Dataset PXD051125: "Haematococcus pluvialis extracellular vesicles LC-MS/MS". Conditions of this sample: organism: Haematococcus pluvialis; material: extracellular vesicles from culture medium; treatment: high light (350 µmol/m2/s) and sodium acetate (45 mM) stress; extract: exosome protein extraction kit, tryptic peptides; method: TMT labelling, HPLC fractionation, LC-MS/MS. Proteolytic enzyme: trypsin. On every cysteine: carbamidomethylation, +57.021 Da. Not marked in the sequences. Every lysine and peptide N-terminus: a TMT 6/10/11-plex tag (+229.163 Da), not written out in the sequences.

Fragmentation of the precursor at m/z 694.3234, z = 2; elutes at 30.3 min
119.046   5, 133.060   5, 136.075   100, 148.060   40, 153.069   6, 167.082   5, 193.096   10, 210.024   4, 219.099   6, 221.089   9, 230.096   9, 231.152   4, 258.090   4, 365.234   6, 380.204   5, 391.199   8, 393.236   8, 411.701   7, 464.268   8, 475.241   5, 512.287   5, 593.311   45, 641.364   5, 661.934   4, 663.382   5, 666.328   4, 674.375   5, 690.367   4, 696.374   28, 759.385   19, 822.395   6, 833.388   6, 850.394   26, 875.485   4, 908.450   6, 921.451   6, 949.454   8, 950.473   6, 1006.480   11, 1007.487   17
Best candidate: YAEPCVGYAE [very high]
Modified residues: only the fixed ones; Calculated mass: 1386.6329 Da; Error: -0.4 ppm; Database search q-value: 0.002; Protein match: Aamy domain-containing protein (HaLaN_03738, A0A699YPS5); Neutral mass: 1386.632 Da; Order not shown by the fragments: none
Identified fragments:
* 136.075 = Y immonium
* 593.311 = b(3)
* 148.060 = y(1)
* 850.394 = b(5)
* 1006.480 = b(7)
* 230.096 = int. PC-CO
* 393.236 = b(1)
* 949.454 = b(6)
* 391.199 = int. VGYA
* 464.268 = b(2)
* 822.395 = a(5)
* 219.099 = y(2)
* 365.234 = a(1)
* 690.367 = b(4)
* 258.090 = int. PC